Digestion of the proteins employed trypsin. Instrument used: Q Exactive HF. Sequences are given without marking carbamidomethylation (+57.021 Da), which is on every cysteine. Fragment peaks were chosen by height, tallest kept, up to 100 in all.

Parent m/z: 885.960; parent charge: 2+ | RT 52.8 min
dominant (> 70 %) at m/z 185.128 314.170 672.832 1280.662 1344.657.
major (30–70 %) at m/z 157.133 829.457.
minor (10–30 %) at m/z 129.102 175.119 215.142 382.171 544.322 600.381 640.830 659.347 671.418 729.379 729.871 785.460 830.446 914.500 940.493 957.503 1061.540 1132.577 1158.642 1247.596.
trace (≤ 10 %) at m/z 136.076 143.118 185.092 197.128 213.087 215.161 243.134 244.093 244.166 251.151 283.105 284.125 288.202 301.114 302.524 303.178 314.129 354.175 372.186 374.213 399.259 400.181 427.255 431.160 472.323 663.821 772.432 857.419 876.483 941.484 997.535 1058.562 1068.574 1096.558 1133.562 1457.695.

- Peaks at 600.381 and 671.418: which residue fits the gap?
  Delta = 71.037; match: alanine (A) (residue mass 71.037).

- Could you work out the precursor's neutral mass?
  1769.905 Da. Working: subtract the proton mass 1.00728 from the m/z, then multiply by 2.

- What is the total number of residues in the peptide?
  17 residues.

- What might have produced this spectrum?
  AIELPN[+0.9840]AM[+15.9949]ENAGAALIR
Confidence: 0.99

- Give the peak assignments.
  175.119: y1; 288.202: y2; 472.323: y4; 600.381: y6; 671.418: y7; 785.460: y8; 914.500: y9; 1061.540: y10; 1132.577: y11; 1247.596: y12; 1344.657: y13; 672.832: y13++; 729.379: y14++; 185.128: b2; 314.170: b3; 427.255: b4; 997.535: y10-CH4SO; 1068.574: y11-CH4SO; 1280.662: y13-CH4SO; 640.830: y13-CH4SO++; 663.821: y13-H2O++; 157.133: a2; 399.259: a4; 185.092: internal-PN[+0.9840]-CO; 213.087: internal-PN[+0.9840]; 243.134: internal-IE; 244.093: internal-EN; 284.125: internal-PN[+0.9840]A; 431.160: internal-PN[+0.9840]AM[+15.9949]

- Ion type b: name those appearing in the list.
  b2, b3 and b4.

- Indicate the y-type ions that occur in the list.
  y1, y2, y4, y6, y7, y8, y9, y10, y11, y12, y13 and y14.

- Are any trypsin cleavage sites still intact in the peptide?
  It has none.

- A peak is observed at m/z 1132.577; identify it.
  Ion y11 is the peak at m/z 1132.577: the last 11 residues (AMENAGAALIR), charge 1+.